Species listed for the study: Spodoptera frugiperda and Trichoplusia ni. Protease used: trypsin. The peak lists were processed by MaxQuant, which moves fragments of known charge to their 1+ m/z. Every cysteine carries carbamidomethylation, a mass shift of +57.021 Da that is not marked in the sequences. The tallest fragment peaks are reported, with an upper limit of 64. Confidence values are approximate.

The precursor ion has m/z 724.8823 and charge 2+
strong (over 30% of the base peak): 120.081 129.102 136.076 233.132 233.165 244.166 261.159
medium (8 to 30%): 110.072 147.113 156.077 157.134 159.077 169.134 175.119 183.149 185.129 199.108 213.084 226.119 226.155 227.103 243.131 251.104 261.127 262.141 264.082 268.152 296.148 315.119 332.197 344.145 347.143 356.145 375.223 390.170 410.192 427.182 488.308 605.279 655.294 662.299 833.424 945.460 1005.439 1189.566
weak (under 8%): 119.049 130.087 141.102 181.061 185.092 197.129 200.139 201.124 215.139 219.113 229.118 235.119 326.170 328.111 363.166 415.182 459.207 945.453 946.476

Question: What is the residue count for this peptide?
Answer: 12 residues.

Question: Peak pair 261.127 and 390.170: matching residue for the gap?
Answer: The gap equals 129.043 and corresponds to glutamate (E), which has a residue mass of 129.043.

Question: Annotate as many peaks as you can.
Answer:
y1+	147.113
y2+	262.141
y3+	375.223
y4+	488.308
y7+	833.424
b2+	261.127
b3+	390.170
y1-H2O+	129.102
y1-NH3+	130.087
b2-CH4SO+	197.129
b3-CH4SO+	326.170
a2+	233.132

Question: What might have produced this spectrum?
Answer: M(ox)IELIESEIIDK
Match confidence: 0.99

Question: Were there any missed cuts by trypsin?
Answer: Missed sites: 0.

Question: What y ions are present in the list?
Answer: y1, y2, y3, y4 and y7.

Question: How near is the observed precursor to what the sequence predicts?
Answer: The deviation from the calculated m/z of 724.8813 is +1.4 ppm.